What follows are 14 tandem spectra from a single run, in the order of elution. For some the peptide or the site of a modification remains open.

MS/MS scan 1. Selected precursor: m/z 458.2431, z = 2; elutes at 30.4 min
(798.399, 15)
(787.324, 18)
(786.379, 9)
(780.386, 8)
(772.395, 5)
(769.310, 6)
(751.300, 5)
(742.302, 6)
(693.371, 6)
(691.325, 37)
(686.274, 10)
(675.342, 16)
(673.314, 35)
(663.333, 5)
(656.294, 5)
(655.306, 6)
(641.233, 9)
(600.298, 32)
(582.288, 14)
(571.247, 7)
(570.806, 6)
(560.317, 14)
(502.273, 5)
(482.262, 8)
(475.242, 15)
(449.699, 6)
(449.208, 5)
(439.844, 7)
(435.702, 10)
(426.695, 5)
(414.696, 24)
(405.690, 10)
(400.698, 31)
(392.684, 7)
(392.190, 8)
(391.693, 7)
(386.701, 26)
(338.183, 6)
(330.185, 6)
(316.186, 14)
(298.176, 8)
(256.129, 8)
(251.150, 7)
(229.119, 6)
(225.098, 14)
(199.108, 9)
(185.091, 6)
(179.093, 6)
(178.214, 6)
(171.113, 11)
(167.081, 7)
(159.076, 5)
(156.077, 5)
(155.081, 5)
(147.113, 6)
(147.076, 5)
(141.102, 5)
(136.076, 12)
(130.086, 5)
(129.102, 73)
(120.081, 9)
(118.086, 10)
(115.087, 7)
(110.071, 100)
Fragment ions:
  118.086 y1 +V
  316.186 y3 +PT
  600.298 b6
  798.399 b8 +PT
  298.176 y3-H2O
  482.262 y5-H2O
  199.108 b2-NH3
  582.288 b6-H2O
  780.386 b8-H2O
First choice: KSAEPSPTV [speculative]
Precursor neutral mass: 914.472 Da

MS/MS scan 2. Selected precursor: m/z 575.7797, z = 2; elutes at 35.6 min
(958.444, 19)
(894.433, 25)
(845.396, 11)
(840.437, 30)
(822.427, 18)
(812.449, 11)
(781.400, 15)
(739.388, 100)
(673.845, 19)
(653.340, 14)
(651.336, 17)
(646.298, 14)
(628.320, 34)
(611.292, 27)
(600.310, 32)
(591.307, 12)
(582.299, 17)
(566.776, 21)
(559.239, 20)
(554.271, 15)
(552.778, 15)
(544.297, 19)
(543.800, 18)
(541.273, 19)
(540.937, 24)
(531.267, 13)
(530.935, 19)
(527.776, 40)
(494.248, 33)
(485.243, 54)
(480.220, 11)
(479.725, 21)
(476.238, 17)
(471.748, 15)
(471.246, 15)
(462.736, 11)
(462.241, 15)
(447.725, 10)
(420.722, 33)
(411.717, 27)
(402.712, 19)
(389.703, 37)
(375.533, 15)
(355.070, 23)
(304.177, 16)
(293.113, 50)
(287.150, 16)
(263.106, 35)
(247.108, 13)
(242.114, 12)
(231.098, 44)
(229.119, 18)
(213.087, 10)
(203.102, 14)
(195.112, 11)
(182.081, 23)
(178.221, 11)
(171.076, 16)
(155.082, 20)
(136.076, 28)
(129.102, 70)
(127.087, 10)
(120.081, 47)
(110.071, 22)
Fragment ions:
  182.081 y1 +Y
  304.177 b2 +FR
  554.271 b4 +YS
  611.292 b5 +G
  739.388 b6 +K
  840.437 b7 +T
  420.722 b7++
  485.243 b8++ +E
  293.113 y2-H2O
  287.150 b2-NH3
  822.427 b7-H2O
  411.717 b7-H2O++
  476.238 b8-H2O++
  566.776 parent-H2O++
  120.081 immonium F
  136.076 immonium Y
First choice: FRYSGKTEY [firm]
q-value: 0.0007
Protein's organism: Homo sapiens
Precursor neutral mass: 1149.545 Da

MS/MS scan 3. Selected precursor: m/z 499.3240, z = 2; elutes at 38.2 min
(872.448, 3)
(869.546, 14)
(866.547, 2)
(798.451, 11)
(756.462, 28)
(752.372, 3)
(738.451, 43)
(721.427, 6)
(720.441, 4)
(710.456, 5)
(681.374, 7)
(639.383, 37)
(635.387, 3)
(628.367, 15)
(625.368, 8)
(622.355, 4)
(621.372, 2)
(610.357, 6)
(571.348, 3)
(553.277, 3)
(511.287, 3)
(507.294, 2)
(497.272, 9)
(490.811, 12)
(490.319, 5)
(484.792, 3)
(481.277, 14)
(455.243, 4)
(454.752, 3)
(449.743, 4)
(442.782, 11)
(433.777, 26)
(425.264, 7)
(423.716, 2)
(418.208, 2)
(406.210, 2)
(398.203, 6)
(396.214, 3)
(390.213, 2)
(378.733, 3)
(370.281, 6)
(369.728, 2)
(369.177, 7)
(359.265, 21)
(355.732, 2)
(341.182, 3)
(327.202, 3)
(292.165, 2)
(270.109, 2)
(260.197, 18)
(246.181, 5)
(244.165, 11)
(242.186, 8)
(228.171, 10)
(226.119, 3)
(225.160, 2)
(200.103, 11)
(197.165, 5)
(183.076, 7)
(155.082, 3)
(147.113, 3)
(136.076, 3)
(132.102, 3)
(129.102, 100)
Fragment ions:
  132.102 y1 +L
  260.197 y2 +K
  359.265 y3 +V
  571.348 y5 +PD
  628.367 y6 +G
  756.462 y7 +K
  378.733 y7++
  869.546 y8 +L
  242.186 b2 +KL
  370.281 b3 +K
  639.383 b6 +GPD
  738.451 b7 +V
  369.728 b7++
  866.547 b8 +K
  433.777 b8++
  610.357 y6-H2O
  225.160 b2-NH3
  621.372 b6-H2O
  622.355 b6-NH3
  720.441 b7-H2O
  721.427 b7-NH3
  425.264 b8-NH3++
  710.456 a7
  490.319 parent-H2O++
  490.811 parent-NH3++
  155.082 int. GP
  228.171 int. VK
  270.109 int. GPD
  369.177 int. GPDV
  398.203 int. KGPD
First choice: KLKGPDVKL [firm]
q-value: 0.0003
Protein's organism: Homo sapiens
Precursor neutral mass: 996.633 Da
Further peaks fit a co-eluting peptide: AQYKNFKV (2+), giving b2 200.103, y2 246.181, y4 507.294, y5 635.387, b6 752.372, y6 798.451

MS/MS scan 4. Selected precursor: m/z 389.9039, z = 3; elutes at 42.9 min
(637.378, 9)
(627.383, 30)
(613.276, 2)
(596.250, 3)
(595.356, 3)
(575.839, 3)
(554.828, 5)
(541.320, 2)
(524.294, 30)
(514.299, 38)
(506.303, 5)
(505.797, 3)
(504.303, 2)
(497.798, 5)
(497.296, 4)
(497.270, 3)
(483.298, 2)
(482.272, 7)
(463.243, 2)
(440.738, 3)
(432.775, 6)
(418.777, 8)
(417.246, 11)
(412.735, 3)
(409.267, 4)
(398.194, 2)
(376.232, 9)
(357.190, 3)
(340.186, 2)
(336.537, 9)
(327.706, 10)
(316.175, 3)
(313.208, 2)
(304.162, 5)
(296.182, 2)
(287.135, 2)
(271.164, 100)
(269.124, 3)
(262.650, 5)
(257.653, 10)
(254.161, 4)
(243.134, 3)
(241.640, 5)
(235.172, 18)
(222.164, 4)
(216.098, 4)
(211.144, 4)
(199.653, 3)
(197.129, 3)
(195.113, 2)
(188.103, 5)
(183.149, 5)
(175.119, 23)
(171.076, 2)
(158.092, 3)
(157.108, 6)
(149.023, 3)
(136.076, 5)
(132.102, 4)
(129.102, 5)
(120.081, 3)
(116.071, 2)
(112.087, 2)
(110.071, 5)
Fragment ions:
  175.119 y1 +R
  304.162 y2 +E
  417.246 y3 +I
  514.299 y4 +P
  257.653 y4++
  627.383 y5 +L
  506.303 y8++ +RLD
  313.208 b2 +RR
  157.108 b2++
  541.320 b4 +LD
  271.164 b4++
  327.706 b5++ +L
  376.232 b6++ +P
  432.775 b7++ +I
  497.296 b8++ +E
  158.092 y1-NH3
  287.135 y2-NH3
  497.270 y4-NH3
  296.182 b2-NH3
  409.267 b3-NH3
  524.294 b4-NH3
  262.650 b4-NH3++
  637.378 b5-NH3
  183.149 int. LP-CO
  211.144 int. LP
  243.134 int. IE
  340.186 int. PIE
  112.087 immonium R-NH3
First choice: RRLDLPIER [firm]
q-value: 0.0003
Protein's organism: Homo sapiens
Precursor neutral mass: 1166.690 Da

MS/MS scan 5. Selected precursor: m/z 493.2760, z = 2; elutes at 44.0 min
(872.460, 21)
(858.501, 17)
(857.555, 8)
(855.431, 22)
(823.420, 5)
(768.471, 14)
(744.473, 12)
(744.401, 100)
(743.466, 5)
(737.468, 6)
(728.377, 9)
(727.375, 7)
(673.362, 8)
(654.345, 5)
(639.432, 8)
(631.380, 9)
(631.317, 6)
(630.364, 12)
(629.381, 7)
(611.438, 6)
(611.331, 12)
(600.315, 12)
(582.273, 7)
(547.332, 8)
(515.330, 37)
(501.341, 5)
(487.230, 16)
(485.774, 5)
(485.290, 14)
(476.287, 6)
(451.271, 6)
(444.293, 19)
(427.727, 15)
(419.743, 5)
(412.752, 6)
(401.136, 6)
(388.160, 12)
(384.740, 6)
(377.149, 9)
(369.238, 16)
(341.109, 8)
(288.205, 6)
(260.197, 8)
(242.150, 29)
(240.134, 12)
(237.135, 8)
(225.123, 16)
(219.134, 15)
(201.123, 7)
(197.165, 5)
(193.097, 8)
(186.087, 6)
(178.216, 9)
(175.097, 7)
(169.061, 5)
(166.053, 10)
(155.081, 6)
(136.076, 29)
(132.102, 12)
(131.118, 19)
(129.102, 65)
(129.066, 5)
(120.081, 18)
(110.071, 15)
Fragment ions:
  132.102 y1 +I
  288.205 y2 +R
  444.293 y4 +GV
  515.330 y5 +A
  744.401 y7 +ND
  872.460 y8 +Q
  242.150 b2 +IQ
  427.727 b8++
  727.375 y7-NH3
  855.431 y8-NH3
  225.123 b2-NH3
First choice: IQNDAGVRI [firm]
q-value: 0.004
Precursor neutral mass: 984.537 Da

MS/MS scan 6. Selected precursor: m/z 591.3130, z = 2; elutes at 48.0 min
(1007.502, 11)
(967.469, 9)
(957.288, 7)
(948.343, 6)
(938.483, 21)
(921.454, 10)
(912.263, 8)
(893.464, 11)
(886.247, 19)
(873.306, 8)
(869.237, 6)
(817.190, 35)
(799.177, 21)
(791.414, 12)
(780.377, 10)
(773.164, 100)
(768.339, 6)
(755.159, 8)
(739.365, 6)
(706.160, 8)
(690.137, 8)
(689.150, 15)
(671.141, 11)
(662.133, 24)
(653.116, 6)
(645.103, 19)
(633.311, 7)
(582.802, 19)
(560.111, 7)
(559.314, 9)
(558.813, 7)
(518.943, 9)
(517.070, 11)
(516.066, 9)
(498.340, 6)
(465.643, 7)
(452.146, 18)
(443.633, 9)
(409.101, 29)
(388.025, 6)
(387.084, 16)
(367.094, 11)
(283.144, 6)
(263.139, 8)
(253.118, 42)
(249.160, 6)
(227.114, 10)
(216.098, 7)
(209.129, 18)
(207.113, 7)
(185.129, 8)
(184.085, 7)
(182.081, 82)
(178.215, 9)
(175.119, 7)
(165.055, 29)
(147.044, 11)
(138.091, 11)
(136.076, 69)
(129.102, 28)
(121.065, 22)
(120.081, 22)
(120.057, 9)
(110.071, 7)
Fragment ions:
  175.119 y1 +R
  791.414 y7
  938.483 y8 +F
  633.311 b6
  780.377 b7 +F
  893.464 b8 +L
  1007.502 b9 +N
  921.454 y8-NH3
  227.114 b2-NH3
  582.802 parent-NH3++
  120.081 immonium F
First choice: SRFGNAFLNR [good]
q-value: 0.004
Protein's organism: Homo sapiens
Precursor neutral mass: 1180.611 Da

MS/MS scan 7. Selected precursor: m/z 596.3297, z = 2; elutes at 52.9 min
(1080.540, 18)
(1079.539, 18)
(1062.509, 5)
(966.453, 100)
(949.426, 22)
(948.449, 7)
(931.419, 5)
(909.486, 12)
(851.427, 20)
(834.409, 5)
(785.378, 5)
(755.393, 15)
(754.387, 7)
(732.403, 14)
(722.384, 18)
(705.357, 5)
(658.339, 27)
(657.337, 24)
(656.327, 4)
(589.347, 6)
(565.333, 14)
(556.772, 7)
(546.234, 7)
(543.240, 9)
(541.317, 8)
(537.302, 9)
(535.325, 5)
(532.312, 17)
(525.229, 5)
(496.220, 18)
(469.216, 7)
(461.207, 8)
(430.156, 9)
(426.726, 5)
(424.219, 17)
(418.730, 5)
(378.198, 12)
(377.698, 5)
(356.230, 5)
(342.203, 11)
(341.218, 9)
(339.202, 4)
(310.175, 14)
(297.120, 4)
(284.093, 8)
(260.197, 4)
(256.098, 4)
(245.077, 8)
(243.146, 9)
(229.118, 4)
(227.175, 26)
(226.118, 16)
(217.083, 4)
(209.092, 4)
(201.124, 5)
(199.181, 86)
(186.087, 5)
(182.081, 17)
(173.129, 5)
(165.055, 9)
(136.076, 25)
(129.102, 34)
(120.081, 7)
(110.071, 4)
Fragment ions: no assignments
First choice: none found
Precursor neutral mass: 1190.645 Da

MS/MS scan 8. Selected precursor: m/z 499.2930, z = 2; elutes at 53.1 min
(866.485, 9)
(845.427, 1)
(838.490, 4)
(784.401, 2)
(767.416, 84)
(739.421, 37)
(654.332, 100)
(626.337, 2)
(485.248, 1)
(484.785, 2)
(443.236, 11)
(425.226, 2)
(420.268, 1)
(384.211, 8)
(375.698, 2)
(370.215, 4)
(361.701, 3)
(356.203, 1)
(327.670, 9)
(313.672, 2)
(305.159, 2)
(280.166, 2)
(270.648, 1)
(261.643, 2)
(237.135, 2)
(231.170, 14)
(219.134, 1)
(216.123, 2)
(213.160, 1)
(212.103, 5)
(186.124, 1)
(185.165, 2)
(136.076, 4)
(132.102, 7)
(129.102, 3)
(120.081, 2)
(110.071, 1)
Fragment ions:
  132.102 y1 +I
  231.170 y2 +V
  356.203 b3 +RQA
  443.236 b4 +S
  270.648 b5++ +P
  654.332 b6 +N
  327.670 b6++
  767.416 b7 +I
  384.211 b7++
  866.485 b8 +V
  213.160 y2-H2O
  425.226 b4-H2O
  261.643 b5-H2O++
  375.698 b7-NH3++
  626.337 a6
  739.421 a7
  838.490 a8
  212.103 int. PN
First choice: RQASPNIVI [firm]
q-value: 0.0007
Precursor neutral mass: 996.571 Da

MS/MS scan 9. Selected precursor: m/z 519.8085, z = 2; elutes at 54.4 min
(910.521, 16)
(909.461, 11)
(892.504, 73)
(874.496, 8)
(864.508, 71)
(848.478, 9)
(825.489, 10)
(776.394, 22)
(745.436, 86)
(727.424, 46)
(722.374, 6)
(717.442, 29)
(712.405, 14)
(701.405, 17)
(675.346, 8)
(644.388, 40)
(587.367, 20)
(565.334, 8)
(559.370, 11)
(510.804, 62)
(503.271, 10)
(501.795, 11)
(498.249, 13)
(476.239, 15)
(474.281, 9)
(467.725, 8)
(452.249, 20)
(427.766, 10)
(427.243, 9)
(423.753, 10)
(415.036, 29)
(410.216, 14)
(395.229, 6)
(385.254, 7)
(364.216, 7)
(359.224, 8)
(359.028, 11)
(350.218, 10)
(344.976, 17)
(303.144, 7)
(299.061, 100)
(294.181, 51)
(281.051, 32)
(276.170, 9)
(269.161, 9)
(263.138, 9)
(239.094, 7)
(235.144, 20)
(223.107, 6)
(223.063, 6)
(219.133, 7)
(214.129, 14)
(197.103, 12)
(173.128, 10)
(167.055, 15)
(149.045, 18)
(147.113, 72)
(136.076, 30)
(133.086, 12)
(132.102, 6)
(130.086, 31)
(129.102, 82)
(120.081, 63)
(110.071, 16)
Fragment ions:
  147.113 y1 +K
  294.181 y2 +F
  395.229 y3 +T
  452.249 y4 +G
  565.334 y5 +I
  712.405 y6 +F
  825.489 y7 +I
  214.129 b2 +GR
  474.281 b4 +IF
  587.367 b5 +I
  644.388 b6 +G
  745.436 b7 +T
  892.504 b8 +F
  129.102 y1-H2O
  130.086 y1-NH3
  276.170 y2-H2O
  197.103 b2-NH3
  727.424 b7-H2O
  364.216 b7-H2O++
  874.496 b8-H2O
  559.370 a5
  717.442 a7
  864.508 a8
  510.804 parent-H2O++
  120.081 immonium F
First choice: GRIFIGTFK [firm]
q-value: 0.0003
Precursor neutral mass: 1037.602 Da

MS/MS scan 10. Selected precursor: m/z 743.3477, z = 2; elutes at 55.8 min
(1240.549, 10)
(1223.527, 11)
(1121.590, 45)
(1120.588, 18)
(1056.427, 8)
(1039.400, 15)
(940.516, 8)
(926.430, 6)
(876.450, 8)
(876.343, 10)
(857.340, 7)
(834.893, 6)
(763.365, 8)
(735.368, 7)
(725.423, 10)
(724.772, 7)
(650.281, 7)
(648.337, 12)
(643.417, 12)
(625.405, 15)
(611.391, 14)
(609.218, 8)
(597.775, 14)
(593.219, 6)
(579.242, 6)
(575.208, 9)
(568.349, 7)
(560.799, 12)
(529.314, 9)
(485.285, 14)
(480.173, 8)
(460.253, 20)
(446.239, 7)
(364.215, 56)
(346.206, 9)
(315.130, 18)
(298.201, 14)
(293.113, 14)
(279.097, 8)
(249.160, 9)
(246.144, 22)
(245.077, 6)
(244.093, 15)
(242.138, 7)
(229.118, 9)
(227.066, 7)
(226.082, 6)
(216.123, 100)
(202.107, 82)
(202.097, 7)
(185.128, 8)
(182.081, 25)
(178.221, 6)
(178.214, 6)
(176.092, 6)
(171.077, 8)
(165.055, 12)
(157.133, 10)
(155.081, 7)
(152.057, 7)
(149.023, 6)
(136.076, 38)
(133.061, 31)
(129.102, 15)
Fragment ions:
  133.061 y1 +N
  246.144 y2 +L
  244.093 b2 +QD
  315.130 b3 +A
  593.219 b5 +YD
  1056.427 b9
  1240.549 b11 +IA
  229.118 y2-NH3
  876.450 y8-NH3
  226.082 b2-H2O
  227.066 b2-NH3
  575.208 b5-H2O
  876.343 b8-NH3
  1039.400 b9-NH3
  1223.527 b11-NH3
  136.076 immonium Y
First choice: QDAYDGKDYIALN [firm]
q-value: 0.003
Protein's organism: Homo sapiens
Precursor neutral mass: 1484.681 Da

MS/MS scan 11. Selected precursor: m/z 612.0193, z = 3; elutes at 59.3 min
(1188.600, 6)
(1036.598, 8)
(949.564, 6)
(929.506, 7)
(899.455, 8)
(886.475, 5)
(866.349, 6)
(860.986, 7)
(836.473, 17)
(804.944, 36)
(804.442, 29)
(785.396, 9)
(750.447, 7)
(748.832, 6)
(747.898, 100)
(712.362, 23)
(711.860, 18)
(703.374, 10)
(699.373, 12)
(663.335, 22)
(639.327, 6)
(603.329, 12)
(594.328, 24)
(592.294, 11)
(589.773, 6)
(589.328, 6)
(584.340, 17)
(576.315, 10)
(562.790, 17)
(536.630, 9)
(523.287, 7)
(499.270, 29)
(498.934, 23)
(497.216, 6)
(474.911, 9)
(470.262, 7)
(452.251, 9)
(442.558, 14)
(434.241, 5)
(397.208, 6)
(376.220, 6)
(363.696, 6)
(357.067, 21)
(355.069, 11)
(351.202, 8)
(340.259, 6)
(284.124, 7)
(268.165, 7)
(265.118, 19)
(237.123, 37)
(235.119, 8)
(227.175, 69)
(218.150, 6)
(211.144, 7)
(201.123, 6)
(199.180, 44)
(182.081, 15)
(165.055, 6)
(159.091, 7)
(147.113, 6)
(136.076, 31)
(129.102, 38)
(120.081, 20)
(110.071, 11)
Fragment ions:
  218.150 y2 +KA
  376.220 y4 +GT
  592.294 y6 +SE
  899.455 y9 +HAV
  699.373 y14++
  747.898 y15++ +P
  498.934 y15+++
  804.442 y16++ +L
  536.630 y16+++
  860.986 y17++ +L
  227.175 b2 +LL
  340.259 b3 +L
  201.123 y2-NH3
  199.180 a2
  268.165 int. LPG
  284.124 int. PGE
  397.208 int. LPGE
  110.071 immonium H
  499.270 y15+++ iso1
  804.944 y16++ iso1
First choice: LLLPGELAKHAVSEGTKA [good]
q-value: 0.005
Precursor neutral mass: 1833.036 Da

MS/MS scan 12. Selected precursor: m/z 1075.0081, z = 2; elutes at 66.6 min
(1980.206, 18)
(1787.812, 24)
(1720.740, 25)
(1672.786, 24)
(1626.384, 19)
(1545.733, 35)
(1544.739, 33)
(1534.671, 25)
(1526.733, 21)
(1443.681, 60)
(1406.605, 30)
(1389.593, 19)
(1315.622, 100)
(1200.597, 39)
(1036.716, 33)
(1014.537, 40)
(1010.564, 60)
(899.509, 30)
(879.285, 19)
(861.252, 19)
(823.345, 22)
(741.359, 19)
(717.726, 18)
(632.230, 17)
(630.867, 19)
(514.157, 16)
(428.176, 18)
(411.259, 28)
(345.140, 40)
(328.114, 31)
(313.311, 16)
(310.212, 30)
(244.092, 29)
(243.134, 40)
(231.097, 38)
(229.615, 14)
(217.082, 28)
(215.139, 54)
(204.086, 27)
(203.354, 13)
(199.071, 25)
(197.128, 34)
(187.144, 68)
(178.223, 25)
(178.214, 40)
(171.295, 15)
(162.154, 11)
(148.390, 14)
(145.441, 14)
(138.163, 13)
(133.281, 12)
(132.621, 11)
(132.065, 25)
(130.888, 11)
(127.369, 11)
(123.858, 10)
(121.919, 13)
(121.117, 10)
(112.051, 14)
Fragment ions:
  1406.605 y12
  1534.671 y13 +Q
  1720.740 y14 +W
  215.139 b2 +IT
  899.509 b7
  1014.537 b8 +D
  1200.597 b10 +GE
  1315.622 b11 +D
  1443.681 b12 +Q
  1544.739 b13 +T
  1672.786 b14 +Q
  1787.812 b15 +D
  243.134 y2-H2O
  1389.593 y12-NH3
  197.128 b2-H2O
  310.212 b3-H2O
  411.259 b4-H2O
  1526.733 b13-H2O
  187.144 a2
  199.071 int. DT-H2O
  217.082 int. DT
  231.097 int. TE
  244.092 int. DQ
  345.140 int. DQT
  1545.733 b13 iso1
First choice: ITLTWQRDGEDQTQDTEL [firm]
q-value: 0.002
Precursor neutral mass: 2148.002 Da

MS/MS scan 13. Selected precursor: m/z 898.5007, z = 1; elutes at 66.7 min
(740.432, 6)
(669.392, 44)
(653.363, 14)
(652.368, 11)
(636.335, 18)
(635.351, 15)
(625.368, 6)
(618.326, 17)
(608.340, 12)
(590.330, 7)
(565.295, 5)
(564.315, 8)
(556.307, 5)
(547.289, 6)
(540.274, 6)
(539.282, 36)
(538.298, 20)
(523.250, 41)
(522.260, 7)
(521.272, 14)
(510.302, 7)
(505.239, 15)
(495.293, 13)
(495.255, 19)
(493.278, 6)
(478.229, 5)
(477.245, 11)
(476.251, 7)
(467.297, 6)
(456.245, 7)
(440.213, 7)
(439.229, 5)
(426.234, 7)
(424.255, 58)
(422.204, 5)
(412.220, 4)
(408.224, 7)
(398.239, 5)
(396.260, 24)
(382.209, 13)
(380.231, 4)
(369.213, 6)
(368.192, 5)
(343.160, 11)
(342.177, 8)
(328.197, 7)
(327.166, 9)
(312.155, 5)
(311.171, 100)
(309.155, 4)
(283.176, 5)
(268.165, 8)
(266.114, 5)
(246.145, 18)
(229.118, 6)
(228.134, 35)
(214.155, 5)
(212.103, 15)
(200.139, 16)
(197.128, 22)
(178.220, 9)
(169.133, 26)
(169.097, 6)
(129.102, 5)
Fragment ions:
  246.145 y2 +NI
  669.392 y6
  740.432 y7 +A
  327.166 b4
  426.234 b5 +V
  540.274 b6 +N
  653.363 b7 +L
  228.134 y2-H2O
  456.245 y4-NH3
  652.368 y6-NH3
  309.155 b4-H2O
  408.224 b5-H2O
  523.250 b6-NH3
  635.351 b7-H2O
  636.335 b7-NH3
  398.239 a5
  625.368 a7
  268.165 int. APV
  311.171 int. PVN
  342.177 int. NLN
  369.213 int. TAPV
  382.209 int. APVN
  424.255 int. PVNL
  538.298 int. PVNLN
First choice: GTAPVNLNI [firm]
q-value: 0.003
Protein's organism: Homo sapiens
Precursor neutral mass: 897.493 Da

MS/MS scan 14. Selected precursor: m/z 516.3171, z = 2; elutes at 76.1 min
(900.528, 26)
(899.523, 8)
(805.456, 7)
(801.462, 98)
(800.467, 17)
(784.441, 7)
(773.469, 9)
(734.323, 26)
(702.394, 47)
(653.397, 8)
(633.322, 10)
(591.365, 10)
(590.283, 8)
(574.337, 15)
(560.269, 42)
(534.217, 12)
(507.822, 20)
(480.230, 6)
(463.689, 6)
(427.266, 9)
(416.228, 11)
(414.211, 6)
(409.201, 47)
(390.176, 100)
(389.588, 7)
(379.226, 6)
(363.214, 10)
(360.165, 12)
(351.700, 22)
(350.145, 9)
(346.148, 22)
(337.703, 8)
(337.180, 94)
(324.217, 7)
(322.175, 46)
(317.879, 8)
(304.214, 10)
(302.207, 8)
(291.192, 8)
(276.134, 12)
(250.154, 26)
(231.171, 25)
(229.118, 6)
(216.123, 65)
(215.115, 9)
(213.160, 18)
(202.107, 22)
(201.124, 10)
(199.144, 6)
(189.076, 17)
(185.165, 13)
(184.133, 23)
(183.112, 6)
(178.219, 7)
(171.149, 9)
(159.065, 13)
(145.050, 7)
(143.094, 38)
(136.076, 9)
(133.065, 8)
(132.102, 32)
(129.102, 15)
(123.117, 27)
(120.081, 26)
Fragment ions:
  132.102 y1 +I
  231.171 y2 +V
  427.266 b4
  574.337 b5 +F
  702.394 b6 +Q
  351.700 b6++
  801.462 b7 +V
  900.528 b8 +V
  213.160 y2-H2O
  784.441 b7-NH3
  773.469 a7
  120.081 immonium F
First choice: KQGIFQVVI [good]
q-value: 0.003
Protein's organism: Homo sapiens
Precursor neutral mass: 1030.620 Da

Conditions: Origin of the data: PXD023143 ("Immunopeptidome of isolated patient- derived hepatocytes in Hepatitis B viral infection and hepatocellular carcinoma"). The sample derives from Homo sapiens. Recorded for this sample: extract: HLA-I bound peptides (immunoprecipitation). Digestion protocol: none (no protease). Data were collected with HCD fragmentation on Orbitrap Fusion Lumos.